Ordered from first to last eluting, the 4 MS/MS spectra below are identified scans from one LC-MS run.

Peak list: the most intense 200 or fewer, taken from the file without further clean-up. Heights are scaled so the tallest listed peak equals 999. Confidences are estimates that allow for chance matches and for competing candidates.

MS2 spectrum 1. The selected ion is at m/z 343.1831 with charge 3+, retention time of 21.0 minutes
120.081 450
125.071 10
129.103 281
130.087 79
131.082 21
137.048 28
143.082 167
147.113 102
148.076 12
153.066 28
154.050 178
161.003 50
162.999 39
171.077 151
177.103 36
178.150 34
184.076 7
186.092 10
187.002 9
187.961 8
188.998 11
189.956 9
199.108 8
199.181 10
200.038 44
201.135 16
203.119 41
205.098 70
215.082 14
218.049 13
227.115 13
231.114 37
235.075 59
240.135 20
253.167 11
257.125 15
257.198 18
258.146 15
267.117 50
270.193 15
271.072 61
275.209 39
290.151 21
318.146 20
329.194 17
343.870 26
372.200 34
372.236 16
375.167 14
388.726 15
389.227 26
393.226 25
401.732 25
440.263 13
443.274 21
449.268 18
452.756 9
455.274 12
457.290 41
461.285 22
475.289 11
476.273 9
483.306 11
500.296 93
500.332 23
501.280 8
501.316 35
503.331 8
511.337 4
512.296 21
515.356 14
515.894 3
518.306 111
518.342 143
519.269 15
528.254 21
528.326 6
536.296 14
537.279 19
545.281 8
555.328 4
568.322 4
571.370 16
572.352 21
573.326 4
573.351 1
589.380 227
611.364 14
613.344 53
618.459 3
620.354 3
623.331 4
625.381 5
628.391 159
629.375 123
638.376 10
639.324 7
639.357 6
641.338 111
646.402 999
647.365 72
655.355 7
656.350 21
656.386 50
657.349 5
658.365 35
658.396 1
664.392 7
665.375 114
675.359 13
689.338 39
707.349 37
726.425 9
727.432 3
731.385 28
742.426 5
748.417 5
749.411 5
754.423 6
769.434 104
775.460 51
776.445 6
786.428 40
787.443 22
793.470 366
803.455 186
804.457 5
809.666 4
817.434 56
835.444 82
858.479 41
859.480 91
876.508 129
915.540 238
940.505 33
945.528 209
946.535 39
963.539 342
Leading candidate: SM[Oxidation]FGASRKK
Reliability: 99%
PTMs: oxidation on M2
Molecular formula: C43H74N14O13S
Calculated monoisotopic mass: 1026.5280 Da
Backbone bonds with an ion: 7 of 8
What each peak is: 120.081 is imm. F, 129.103 is y1-H2O, 130.087 is y1-NH3, 147.113 is y1, 171.077 is b2-CH4SO, 177.103 is int. FG-CO, 205.098 is int. FG, 235.075 is b2, 257.198 is y2-H2O, 275.209 is y2, 318.146 is b3-CH4SO, 372.200 is int. GASR, 372.236 is int. SRK, 375.167 is b4-CH4SO, 388.726 is y7-NH3++, 443.274 is int. ASRK, 500.332 is y4-H2O, 501.316 is y4-NH3, 518.342 is y4, 571.370 is y5-H2O, 572.352 is y5-NH3, 573.351 is y5-NH3 13C, 589.380 is y5, 628.391 is y6-H2O, 629.375 is y6-NH3, 646.402 is y6, 689.338 is b7-CH4SO, 775.460 is y7-H2O, 776.445 is y7-NH3, 793.470 is y7, 817.434 is b8-CH4SO, 876.508 is y8-CH4SO, 940.505 is y8

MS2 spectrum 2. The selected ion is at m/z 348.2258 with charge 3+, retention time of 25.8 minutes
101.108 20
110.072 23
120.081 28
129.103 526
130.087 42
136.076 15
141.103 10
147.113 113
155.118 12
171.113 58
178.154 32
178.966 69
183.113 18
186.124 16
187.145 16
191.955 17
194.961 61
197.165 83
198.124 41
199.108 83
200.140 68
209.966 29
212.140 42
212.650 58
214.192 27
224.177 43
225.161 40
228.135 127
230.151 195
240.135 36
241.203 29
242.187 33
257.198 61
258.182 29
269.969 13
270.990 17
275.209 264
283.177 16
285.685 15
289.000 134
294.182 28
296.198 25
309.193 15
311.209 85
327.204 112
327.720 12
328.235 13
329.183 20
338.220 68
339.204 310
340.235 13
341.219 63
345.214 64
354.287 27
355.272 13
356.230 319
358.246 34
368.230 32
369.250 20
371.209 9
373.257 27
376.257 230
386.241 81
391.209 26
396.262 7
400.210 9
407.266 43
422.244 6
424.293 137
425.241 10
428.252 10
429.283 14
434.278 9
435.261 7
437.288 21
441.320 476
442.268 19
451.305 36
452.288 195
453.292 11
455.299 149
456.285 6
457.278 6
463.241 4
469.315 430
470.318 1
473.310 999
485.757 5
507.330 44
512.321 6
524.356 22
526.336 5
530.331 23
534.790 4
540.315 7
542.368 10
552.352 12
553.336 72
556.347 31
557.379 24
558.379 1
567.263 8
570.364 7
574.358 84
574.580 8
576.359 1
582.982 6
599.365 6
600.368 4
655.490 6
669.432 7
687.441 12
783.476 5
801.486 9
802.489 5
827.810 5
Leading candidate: KLNITPTKK
Reliability: 99%
PTMs: none
Molecular formula: C47H87N13O13
Calculated monoisotopic mass: 1041.6546 Da
Backbone bonds with an ion: 7 of 8
What each peak is: 101.108 is a1, 129.103 is y1-H2O, 130.087 is y1-NH3, 147.113 is y1, 171.113 is int. TP-CO, 199.108 is int. TP, 200.140 is int. LN-CO, 212.140 is int. TK-H2O, 214.192 is a2, 224.177 is b2-H2O, 225.161 is b2-NH3, 228.135 is int. LN, 230.151 is int. TK, 242.187 is b2, 257.198 is y2-H2O, 258.182 is y2-NH3, 275.209 is y2, 285.685 is b5++, 309.193 is int. PTK-H2O, 327.204 is int. PTK, 328.235 is a3, 329.183 is int. NIT, 338.220 is b3-H2O, 339.204 is b3-NH3, 341.219 is int. LNI, 356.230 is b3, 358.246 is y3-H2O, 376.257 is y3, 428.252 is int. TPTK, 441.320 is a4, 442.268 is int. LNIT, 451.305 is b4-H2O, 452.288 is b4-NH3, 453.292 is b4-NH3 13C, 455.299 is y4-H2O, 456.285 is y4-NH3, 469.315 is b4, 470.318 is b4 13C, 473.310 is y4, 542.368 is a5, 552.352 is b5-H2O, 553.336 is b5-NH3, 556.347 is y5-H2O, 570.364 is b5, 574.358 is y5, 669.432 is y6-H2O, 687.441 is y6, 783.476 is y7-H2O, 801.486 is y7, 802.489 is y7 13C

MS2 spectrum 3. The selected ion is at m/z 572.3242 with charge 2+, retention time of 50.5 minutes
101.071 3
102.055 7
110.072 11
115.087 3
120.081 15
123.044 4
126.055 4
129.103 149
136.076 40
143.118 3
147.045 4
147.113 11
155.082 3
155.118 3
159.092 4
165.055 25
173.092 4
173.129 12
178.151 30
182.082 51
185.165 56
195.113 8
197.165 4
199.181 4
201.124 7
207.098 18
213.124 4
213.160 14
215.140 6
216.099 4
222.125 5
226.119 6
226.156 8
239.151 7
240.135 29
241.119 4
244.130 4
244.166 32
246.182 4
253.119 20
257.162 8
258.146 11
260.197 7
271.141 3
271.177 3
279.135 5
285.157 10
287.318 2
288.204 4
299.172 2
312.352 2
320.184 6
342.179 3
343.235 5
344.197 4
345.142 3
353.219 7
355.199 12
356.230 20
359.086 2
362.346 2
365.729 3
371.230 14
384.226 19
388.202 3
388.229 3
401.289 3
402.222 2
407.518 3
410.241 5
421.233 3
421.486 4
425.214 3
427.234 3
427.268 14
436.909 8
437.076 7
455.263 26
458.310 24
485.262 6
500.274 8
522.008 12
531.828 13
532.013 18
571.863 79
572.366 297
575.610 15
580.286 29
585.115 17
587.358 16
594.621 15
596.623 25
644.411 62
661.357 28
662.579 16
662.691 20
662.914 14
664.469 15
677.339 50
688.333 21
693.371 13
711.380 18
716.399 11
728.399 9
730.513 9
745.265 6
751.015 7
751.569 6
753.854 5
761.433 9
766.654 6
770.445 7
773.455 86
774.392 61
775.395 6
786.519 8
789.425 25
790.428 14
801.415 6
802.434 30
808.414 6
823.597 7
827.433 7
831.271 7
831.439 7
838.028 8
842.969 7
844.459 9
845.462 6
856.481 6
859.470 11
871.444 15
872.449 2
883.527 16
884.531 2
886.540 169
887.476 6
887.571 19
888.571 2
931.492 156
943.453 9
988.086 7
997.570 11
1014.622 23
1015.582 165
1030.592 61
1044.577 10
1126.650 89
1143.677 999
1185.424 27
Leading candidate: VISQEPFVPK
Reliability: 90%
PTMs: none
Molecular formula: C54H86N12O15
Calculated monoisotopic mass: 1142.6336 Da
Backbone bonds with an ion: 8 of 9
What each peak is: 101.071 is imm. Q, 102.055 is imm. E, 120.081 is imm. F, 129.103 is y1-H2O, 147.113 is y1, 185.165 is a2, 213.160 is b2, 226.156 is y2-H2O, 244.166 is y2, 343.235 is y3, 410.241 is b4-H2O, 587.358 is y5, 716.399 is y6, 801.415 is b7, 827.433 is y7-NH3, 844.459 is y7, 845.462 is y7 13C, 931.492 is y8, 1044.577 is y9

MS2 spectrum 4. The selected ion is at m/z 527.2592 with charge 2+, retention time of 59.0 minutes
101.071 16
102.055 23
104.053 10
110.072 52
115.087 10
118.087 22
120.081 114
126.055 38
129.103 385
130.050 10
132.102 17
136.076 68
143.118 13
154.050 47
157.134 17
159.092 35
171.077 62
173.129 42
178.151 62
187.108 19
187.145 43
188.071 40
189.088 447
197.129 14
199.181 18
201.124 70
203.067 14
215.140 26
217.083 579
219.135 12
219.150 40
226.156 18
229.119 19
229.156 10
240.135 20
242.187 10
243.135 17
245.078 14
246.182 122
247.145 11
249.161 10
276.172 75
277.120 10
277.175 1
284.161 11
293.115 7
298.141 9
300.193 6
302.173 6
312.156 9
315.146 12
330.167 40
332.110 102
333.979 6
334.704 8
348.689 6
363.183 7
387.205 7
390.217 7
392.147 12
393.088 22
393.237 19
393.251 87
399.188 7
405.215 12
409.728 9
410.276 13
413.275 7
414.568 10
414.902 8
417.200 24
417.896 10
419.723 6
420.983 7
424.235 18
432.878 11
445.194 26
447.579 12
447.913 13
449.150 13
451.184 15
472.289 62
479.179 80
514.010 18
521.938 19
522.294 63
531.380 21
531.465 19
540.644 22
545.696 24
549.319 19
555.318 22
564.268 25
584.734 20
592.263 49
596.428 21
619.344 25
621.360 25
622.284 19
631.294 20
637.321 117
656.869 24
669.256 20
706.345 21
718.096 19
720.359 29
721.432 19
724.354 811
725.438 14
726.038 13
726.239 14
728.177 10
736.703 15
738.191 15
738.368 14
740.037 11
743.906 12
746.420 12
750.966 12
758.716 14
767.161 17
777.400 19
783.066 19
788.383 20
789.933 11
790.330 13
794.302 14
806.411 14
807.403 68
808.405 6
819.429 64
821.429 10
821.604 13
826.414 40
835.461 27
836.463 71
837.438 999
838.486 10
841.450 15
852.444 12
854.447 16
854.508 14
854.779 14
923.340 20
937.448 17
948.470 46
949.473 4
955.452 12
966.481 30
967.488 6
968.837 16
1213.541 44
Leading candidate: SEISDEFKV
Reliability: 99%
PTMs: none
Molecular formula: C46H72N10O18
Calculated monoisotopic mass: 1052.5026 Da
Backbone bonds with an ion: 8 of 8
What each peak is: 102.055 is imm. E, 118.087 is y1, 120.081 is imm. F, 173.129 is int. IS-CO, 189.088 is a2, 201.124 is int. IS, 203.067 is int. SD, 215.140 is int. EI-CO, 217.083 is b2, 229.156 is y2-NH3, 243.135 is int. EI, 245.078 is int. DE, 246.182 is y2, 276.172 is int. FK, 277.120 is int. EF, 277.175 is int. FK 13C, 302.173 is a3, 312.156 is b3-H2O, 330.167 is b3, 332.110 is int. SDE, 387.205 is int. EFK-H2O, 392.147 is int. DEF, 393.251 is y3, 399.188 is b4-H2O, 405.215 is int. EFK, 417.200 is b4, 445.194 is int. EISD, 479.179 is int. SDEF, 522.294 is y4, 637.321 is y5, 706.345 is y6-H2O, 724.354 is y6, 790.330 is b7-H2O, 819.429 is y7-H2O, 837.438 is y7, 948.470 is y8-H2O, 949.473 is y8-H2O 13C, 966.481 is y8, 967.488 is y8 13C

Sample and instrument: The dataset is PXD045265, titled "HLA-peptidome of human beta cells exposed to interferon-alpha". Source organism: Homo sapiens. Sample details: strain: ECN90 beta-cell line; material: pancreatic beta cells; treatment: interferon-alpha; fraction: even HPLC fractions pool. The peptides were measured without protease digestion. Recorded on Q Exactive HF.